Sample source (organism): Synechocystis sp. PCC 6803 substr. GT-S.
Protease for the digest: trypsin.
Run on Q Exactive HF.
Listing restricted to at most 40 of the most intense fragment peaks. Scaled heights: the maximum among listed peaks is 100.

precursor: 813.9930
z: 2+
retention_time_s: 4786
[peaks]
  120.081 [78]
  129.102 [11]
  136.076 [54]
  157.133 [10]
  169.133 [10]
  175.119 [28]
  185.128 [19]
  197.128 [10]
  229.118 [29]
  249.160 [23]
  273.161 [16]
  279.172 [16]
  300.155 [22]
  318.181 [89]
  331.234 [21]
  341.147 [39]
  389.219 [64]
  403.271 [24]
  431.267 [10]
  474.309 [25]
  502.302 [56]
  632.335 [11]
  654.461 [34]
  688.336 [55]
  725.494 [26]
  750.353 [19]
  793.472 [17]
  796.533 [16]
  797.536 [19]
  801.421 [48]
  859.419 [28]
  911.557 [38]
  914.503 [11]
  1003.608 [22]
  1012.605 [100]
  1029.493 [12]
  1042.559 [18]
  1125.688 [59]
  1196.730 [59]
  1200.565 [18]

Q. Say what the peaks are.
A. y3 +IAK 331.234 | y6 +PLI 654.461 | y7 +A 725.494 | y8 +A 796.533 | y9 +D 911.557 | y10 +T 1012.605 | y11 +L 1125.688 | y12 +A 1196.730 | b3 +LGF 318.181 | b4 +I 431.267 | b5 +A 502.302 | y1-H2O 129.102 | a4 403.271 | a5 474.309 | int IA-CO 157.133 | int IA 185.128 | int GFIA 389.219 | imm. F 120.081

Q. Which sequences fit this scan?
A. {"LGFIALTDAAPLIIAK": "very high"}

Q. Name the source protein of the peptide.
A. Nitrate/nitrite binding protein NrtA (nrtA, P73452), residues 66 to 81.

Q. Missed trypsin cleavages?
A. No missed sites.

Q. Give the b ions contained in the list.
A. b3, b4 and b5.

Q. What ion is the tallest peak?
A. The peak at m/z 1012.605 is assigned to y10, which represents the last 10 residues (TDAAPLIIAK), charge 1+.